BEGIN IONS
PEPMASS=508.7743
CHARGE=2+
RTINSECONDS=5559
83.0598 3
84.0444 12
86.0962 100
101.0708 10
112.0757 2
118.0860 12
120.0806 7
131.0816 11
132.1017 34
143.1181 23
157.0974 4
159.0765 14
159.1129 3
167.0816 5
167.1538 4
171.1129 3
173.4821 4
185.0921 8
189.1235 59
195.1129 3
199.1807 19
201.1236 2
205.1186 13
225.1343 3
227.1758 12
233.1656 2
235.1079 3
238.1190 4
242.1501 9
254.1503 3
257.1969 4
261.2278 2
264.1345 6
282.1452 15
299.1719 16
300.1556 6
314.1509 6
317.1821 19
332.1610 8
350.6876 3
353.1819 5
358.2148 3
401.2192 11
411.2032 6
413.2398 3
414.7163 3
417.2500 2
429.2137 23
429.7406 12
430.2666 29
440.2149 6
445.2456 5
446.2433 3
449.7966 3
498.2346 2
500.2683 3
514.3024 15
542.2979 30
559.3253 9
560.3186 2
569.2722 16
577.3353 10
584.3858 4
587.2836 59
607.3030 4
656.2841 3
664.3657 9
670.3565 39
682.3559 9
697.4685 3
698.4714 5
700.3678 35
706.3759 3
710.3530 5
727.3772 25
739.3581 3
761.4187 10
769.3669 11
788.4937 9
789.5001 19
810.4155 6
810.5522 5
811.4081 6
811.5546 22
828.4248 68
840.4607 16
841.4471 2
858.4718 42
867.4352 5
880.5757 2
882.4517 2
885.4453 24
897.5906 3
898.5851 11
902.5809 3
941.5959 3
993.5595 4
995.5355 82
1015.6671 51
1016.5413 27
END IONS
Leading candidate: ASPPSFLQGL
Certainty: secure
Close rivals: none found
Elemental formula: C47H73N11O14 | Share of listed intensity explained: 64% | Bonds covered: 8 of 9 | Residues the ladder does not order: A1-S2
Peak assignments: 84.0444 immonium Q-NH3; 86.0962 immonium L/I; 101.0708 immonium Q; 120.0806 immonium F; 131.0816 a2; 132.1017 y1; 157.0974 internal-SP-CO; 159.0765 b2; 167.0816 internal-SP-H2O; 171.1129 y2-H2O; 185.0921 internal-SP; 189.1235 y2; 195.1129 internal-PP; 235.1079 internal-SF; 238.1190 b3-H2O; 242.1501 internal-LQ; 264.1345 internal-SPP-H2O; 282.1452 internal-SPP; 299.1719 y3-H2O; 300.1556 y3-NH3; 314.1509 internal-PSF-H2O; 317.1821 y3; 332.1610 internal-PSF; 353.1819 b4; 413.2398 y4-NH3; 429.2137 internal-PPSF; 430.2666 y4; 440.2149 b5; 445.2456 internal-PSFL; 446.2433 internal-FLQG; 542.2979 internal-PPSFL; 569.2722 b6-H2O; 577.3353 y5; 587.2836 b6; 664.3657 y6; 670.3565 internal-PPSFLQ; 682.3559 b7-H2O; 700.3678 b7; 761.4187 y7; 810.4155 b8-H2O; 828.4248 b8; 840.4607 y8-H2O; 841.4471 y8-NH3; 858.4718 y8; 867.4352 b9-H2O; 885.4453 b9; 1016.5413 precursor

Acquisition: Species: Homo sapiens. Protease digestion: not performed. Instrument: Orbitrap Fusion.